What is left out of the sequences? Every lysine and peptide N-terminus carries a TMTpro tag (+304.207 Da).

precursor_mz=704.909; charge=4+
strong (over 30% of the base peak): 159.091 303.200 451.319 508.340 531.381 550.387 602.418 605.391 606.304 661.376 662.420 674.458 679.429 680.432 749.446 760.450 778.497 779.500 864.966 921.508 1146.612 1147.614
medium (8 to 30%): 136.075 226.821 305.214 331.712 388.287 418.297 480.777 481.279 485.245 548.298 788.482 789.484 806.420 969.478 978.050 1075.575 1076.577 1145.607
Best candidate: QDLVYEKEDLLISGPGK
Estimated confidence: very high, 99%
Molecular formula: C109[13C]21H213N23[15N]6O38
Matched intensity: 44%
Order not fixed by the main ion series: Q1-D2, Y5-D9
Annotated peaks:
ion	m/z
y1	451.319
y2	508.340
y3	605.391
y3²⁺	303.200
y4	662.420
y4²⁺	331.712
y5	749.446
b2	548.298
b3	661.376
b4	760.450
b9²⁺	864.966
b10²⁺	921.508
b11²⁺	978.050
int EKED	806.420
imm. Y	136.075
whole tag	305.214
Likely also present: IIAADNGDAWVEVK [z=3] - b2 531.381, y2 550.387, b3 602.418, y3 679.429, y4 778.497, b5 788.482, b9 1145.607

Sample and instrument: For digestion, trypsin was used. These spectra were measured on Orbitrap Fusion Lumos.